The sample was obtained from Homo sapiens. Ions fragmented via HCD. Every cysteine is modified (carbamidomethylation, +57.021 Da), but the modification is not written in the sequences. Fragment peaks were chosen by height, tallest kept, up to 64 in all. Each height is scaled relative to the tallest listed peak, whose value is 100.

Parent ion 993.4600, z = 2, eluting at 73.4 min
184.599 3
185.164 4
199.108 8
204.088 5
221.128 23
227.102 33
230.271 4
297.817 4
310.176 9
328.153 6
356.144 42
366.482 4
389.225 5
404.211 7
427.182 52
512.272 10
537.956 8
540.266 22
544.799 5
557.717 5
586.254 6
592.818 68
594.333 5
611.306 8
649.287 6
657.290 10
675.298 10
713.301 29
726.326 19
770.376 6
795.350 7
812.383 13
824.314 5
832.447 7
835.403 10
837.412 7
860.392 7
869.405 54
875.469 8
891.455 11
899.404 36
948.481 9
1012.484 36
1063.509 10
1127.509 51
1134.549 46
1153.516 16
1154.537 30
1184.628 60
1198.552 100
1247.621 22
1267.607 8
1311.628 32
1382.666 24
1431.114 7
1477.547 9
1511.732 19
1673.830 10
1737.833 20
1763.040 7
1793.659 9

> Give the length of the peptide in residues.
Number of residues: 17.

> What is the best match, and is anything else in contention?
TFPEEAIADLSVNM(ox)YNR
Match confidence: strong

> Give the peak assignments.
- y10, 1198.552
- y15 2+, 869.405
- int(PEEA), 427.182
- y9, 1127.509
- y10-CH4SO, 1134.549
- int(PEE), 356.144
- y8, 1012.484
- y7, 899.404
- int(PE), 227.102
- y11, 1311.628
- y5, 713.301
- y12, 1382.666
- a2, 221.128
- int(PEEAI), 540.266
- y15, 1737.833
- y13, 1511.732
- y6, 812.383
- b6, 675.298
- y7-CH4SO, 835.403
- y9-CH4SO, 1063.509
- b6-H2O, 657.290
- int(PEEAIA), 611.306
- int(PE-CO), 199.108
- y15-H2O 2+, 860.392
- y15-CH4SO 2+, 837.412
- y6-NH3, 795.350
- b5-H2O, 586.254
- b7-H2O, 770.376

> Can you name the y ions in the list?
y5, y6, y7, y8, y9, y10, y11, y12, y13 and y15.

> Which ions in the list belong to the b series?
b6.

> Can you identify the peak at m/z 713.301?
m/z 713.301, ion y5, the last 5 residues (NMYNR), charge 1+.